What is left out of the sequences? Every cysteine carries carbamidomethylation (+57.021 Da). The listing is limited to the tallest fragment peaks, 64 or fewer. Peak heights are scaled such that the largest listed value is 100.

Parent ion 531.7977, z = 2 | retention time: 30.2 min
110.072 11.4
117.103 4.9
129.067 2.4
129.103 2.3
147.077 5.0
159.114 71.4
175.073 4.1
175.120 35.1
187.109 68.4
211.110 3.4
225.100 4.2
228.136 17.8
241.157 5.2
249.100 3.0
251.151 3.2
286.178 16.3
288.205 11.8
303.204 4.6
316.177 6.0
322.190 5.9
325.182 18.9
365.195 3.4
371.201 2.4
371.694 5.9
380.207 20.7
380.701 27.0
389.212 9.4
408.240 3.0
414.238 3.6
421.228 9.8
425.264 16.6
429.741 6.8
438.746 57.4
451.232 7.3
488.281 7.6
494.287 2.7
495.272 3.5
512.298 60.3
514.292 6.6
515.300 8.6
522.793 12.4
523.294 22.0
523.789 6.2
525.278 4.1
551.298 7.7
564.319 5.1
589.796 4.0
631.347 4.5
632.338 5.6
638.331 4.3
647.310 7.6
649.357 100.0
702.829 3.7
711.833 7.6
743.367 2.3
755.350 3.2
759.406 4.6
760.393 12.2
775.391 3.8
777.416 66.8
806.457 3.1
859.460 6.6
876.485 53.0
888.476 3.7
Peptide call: SVVQHSHLR
Confidence: confident
Modified residues: none
Molecular formula: C45H75N17O13
Calculated monoisotopic mass: 1061.5730 Da
Intensity explained: 83%
Cleavages seen: 8 of 8
Source protein: BTB/POZ domain-containing protein KCTD3 (KCTD3, Q9Y597)
Residues: 616-624
Organism: Homo sapiens
Precursor neutral mass: 1061.581 Da
Order not shown by the fragments: none
Fragment annotation:
110.072 → immonium H
159.114 → a2
175.120 → y1
187.109 → b2
225.100 → internal HS
228.136 → internal VQ
251.151 → internal HL
286.178 → b3
288.205 → y2
316.177 → y5-H2O++
325.182 → y5++
365.195 → internal VQH
380.207 → y6-H2O++
380.701 → y6-NH3++
389.212 → y6++
408.240 → y3-NH3
414.238 → b4
425.264 → y3
429.741 → y7-H2O++
438.746 → y7++
488.281 → y8++
494.287 → y4-H2O
495.272 → y4-NH3
512.298 → y4
522.793 → parent-H2O++
551.298 → b5
631.347 → y5-H2O
638.331 → b6
649.357 → y5
759.406 → y6-H2O
760.393 → y6-NH3
775.391 → b7
777.416 → y6
859.460 → y7-NH3
876.485 → y7
888.476 → b8

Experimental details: Sample origin: Homo sapiens. Dissociation method: HCD.